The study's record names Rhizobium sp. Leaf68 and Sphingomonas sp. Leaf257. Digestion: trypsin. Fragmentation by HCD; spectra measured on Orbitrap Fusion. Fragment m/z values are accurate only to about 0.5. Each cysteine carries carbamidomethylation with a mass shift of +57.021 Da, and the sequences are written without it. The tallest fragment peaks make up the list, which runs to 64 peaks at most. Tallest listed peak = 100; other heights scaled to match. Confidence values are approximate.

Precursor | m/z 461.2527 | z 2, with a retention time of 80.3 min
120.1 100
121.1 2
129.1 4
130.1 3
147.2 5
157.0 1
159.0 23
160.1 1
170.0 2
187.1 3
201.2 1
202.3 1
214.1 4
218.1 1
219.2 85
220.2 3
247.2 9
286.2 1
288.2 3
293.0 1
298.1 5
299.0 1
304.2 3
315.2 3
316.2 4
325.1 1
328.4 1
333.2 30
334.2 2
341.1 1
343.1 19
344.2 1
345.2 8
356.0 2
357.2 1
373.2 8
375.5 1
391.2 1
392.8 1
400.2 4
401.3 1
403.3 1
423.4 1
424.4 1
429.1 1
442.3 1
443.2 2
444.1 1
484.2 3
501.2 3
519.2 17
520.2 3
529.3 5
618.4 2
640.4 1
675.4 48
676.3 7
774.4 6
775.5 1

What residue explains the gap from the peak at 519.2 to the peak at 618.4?
The difference is 99.2, which corresponds to valine (V), residue mass 99.1.

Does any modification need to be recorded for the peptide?
None to report.

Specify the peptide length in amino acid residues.
The peptide has 7 residues.

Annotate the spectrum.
{"147.2": "y1 +K", "333.2": "y2 +W", "519.2": "y3 +W", "618.4": "y4 +V", "675.4": "y5 +G", "774.4": "y6 +V", "247.2": "b2 +FV", "304.2": "b3 +G", "129.1": "y1-H2O", "315.2": "y2-H2O", "316.2": "y2-NH3", "501.2": "y3-H2O", "219.2": "a2", "159.0": "immonium W", "520.2": "y3 13C", "676.3": "y5 13C"}

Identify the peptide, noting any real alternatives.
FVGVWWK (99%)

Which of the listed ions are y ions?
y1, y2, y3, y4, y5 and y6.

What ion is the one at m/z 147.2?
What appears at m/z 147.2 is y1, namely the last residue (K), charge 1+.